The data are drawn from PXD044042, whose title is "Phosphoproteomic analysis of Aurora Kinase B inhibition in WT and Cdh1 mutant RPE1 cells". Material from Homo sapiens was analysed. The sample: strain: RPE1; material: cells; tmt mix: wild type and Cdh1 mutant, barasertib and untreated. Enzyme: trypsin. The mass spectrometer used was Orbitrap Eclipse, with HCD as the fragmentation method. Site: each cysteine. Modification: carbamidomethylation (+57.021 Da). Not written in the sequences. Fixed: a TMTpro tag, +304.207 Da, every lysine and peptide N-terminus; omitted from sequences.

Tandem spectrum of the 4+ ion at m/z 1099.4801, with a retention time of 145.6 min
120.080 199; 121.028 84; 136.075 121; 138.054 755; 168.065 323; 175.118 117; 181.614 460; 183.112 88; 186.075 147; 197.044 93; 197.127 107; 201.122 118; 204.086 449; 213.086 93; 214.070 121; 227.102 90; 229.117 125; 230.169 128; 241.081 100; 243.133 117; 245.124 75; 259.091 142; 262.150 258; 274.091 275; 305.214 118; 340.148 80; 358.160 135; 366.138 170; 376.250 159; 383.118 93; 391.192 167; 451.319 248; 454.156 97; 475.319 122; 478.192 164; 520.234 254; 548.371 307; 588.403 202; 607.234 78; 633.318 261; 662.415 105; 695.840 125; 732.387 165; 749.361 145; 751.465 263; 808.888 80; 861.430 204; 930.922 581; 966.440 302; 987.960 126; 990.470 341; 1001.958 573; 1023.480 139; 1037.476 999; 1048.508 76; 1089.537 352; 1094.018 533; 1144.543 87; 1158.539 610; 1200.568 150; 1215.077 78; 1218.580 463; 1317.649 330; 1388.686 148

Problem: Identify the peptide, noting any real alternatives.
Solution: EGEELGEGERPEEDAAALELS[Phospho]S[Phospho]DEAVEVEEVIEESR
Conf.: confident, 99%

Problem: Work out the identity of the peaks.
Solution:
- y(1)+, 175.12
- int VE-CO, 201.12
- int PE, 227.10
- int VE, 229.12
- int EE-H2O, 241.08
- int EL, 243.13
- y(2)-NH3+, 245.12
- int EE, 259.09
- y(2)+, 262.15
- intact tag, 305.21
- int EVE-H2O, 340.15
- int EVE, 358.16
- y(3)+, 391.19
- y(4)+, 520.23
- y(5)+, 633.32
- b(10)++, 695.84
- y(6)+, 732.39
- b(4)+, 749.36
- b(12)++, 808.89
- y(7)+, 861.43
- b(14)++, 930.92
- b(15)++, 966.44
- y(8)+, 990.47
- b(16)++, 1001.96
- b(17)++, 1037.48
- b(7)+, 1048.51
- y(9)+, 1089.54
- b(18)++, 1094.02
- b(19)++, 1158.54
- y(10)-H2O+, 1200.57
- b(20)++, 1215.08
- y(10)+, 1218.58
- y(11)+, 1317.65
- y(12)+, 1388.69

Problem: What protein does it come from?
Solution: Caveolae-associated protein 1 (CAVIN1, Q6NZI2), residues 182 to 217.

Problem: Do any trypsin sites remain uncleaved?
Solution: No site was missed.

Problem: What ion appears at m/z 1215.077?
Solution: What appears at m/z 1215.077 is b(20)++, namely the first 20 residues (EGEELGEGERPEEDAAALEL), charge 2+.